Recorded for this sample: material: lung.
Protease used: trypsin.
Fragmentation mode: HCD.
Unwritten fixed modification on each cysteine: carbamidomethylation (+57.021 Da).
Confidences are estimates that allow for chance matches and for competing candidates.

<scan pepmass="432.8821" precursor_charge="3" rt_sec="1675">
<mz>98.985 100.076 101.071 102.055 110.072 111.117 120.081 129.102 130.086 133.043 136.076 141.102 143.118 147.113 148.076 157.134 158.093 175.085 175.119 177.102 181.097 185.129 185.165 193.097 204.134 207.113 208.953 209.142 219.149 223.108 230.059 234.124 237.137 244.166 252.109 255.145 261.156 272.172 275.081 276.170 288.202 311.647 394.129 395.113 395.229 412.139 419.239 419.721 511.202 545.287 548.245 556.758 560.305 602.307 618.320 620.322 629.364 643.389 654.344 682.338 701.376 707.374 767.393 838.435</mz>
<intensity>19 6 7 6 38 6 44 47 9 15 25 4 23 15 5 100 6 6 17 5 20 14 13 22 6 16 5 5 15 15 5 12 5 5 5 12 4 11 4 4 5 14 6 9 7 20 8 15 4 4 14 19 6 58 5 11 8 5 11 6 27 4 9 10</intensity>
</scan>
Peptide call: AICNHVGLCPR
Match confidence: 99%
Other candidates: none in contention
Elemental formula: C53H89N19O15S2 | Monoisotopic mass: 1295.6227 Da | Precursor error: +1.4 ppm | Share of listed intensity explained: 43% | Cleavages seen: 7 of 10 | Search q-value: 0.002 | Residues whose order the peaks leave open: A1-I2, C3-N4, L8-C9
Assignments: 157.134 a2, 602.307 y5, 110.072 Imm-H, 701.376 y6, 412.139 internal CNH, 556.758 y9 2+, 175.119 y1, 133.043 Imm-C(cam), 419.721 y7 2+, 185.129 b2, 548.245 y9-NH3 2+, 255.145 y2-NH3, 272.172 y2, 838.435 y7, 158.093 y1-NH3, 545.287 y4